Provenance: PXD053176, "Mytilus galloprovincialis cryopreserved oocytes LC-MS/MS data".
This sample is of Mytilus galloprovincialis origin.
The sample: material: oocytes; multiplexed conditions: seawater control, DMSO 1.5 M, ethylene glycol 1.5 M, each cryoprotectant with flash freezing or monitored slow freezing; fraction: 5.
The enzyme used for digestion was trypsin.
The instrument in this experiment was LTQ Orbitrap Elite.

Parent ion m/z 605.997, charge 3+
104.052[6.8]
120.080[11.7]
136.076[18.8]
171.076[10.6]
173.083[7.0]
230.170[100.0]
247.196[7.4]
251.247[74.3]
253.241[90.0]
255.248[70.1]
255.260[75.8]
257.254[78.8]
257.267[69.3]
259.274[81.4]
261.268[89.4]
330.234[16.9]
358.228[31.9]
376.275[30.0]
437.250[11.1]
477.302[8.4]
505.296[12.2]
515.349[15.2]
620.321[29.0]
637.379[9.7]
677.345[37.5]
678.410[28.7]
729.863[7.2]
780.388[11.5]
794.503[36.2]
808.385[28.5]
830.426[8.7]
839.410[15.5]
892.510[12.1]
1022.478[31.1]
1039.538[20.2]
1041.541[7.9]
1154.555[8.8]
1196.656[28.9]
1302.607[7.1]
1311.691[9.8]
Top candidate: [TMT6plex]-QFN[Deamidated]GMVDVYRK[TMT6plex] (99%)
Chemical formula: C76[13C]8H132N18[15N]2O22S | Monoisotopic mass: 1814.9755 Da | Bond coverage: 7 of 10 | Protein match: ADP/ATP translocase (MGAL_10B012675, A0A8B6GV47) | Protein's organism: Mytilus galloprovincialis | Neutral mass: 1814.969 Da | Residues the ladder does not order: V6-D7, V8-R10
Fragment matches:
104.052[6.8] = immonium M
120.080[11.7] = immonium F
136.076[18.8] = immonium Y
171.076[10.6] = ?
173.083[7.0] = ?
230.170[100.0] = whole tag
247.196[7.4] = ?
251.247[74.3] = ?
253.241[90.0] = ?
255.248[70.1] = ?
255.260[75.8] = ?
257.254[78.8] = ?
257.267[69.3] = ?
259.274[81.4] = ?
261.268[89.4] = ?
330.234[16.9] = a1
358.228[31.9] = b1
376.275[30.0] = y1
437.250[11.1] = ?
477.302[8.4] = a2
505.296[12.2] = b2
515.349[15.2] = y2-NH3
620.321[29.0] = b3
637.379[9.7] = ?
677.345[37.5] = b4
678.410[28.7] = y3-NH3
729.863[7.2] = ?
780.388[11.5] = a5
794.503[36.2] = y4
808.385[28.5] = b5
830.426[8.7] = ?
839.410[15.5] = ?
892.510[12.1] = y5-NH3
1022.478[31.1] = b7
1039.538[20.2] = ?
1041.541[7.9] = ?
1154.555[8.8] = ?
1196.656[28.9] = y8
1302.607[7.1] = ?
1311.691[9.8] = y9